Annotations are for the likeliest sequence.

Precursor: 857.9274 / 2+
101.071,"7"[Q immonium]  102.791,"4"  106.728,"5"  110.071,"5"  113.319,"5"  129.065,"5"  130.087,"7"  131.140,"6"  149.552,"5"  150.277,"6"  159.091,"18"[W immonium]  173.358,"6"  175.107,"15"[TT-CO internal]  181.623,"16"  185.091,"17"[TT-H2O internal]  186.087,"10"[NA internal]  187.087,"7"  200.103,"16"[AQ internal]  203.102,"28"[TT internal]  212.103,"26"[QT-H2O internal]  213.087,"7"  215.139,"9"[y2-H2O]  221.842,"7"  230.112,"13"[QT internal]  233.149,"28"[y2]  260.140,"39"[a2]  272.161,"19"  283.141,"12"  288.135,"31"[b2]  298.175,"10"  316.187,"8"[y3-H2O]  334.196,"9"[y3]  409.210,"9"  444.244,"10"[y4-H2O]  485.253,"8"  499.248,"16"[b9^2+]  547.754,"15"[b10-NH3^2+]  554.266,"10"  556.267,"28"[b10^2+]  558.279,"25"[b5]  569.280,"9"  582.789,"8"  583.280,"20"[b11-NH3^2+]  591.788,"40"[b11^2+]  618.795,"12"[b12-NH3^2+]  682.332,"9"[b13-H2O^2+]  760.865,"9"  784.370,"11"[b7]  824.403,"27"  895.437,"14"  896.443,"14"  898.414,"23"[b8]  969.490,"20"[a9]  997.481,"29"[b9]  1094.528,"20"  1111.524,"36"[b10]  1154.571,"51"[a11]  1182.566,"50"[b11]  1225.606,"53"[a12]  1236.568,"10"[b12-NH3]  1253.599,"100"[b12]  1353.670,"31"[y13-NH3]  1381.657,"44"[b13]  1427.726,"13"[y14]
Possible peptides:
#1 TWGGRPENVNAAQTTL: 0.99
Mass error: -1.9 ppm | Bond coverage: 10 of 15 | Termini: one end was not made by the enzyme

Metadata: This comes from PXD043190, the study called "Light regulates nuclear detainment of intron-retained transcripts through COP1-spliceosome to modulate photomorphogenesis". The sample was sourced from Arabidopsis thaliana. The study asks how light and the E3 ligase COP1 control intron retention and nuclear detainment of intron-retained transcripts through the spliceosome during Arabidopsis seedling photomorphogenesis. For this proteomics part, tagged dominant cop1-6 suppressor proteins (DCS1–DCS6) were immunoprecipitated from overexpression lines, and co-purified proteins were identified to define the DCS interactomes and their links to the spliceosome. Recorded for this sample: genotype: DCS3 overexpression (HA tag); treatment: immunoprecipitation bait DCS3 (HA tag). Enzyme: trypsin. How were the spectra acquired? On Orbitrap Fusion, using HCD.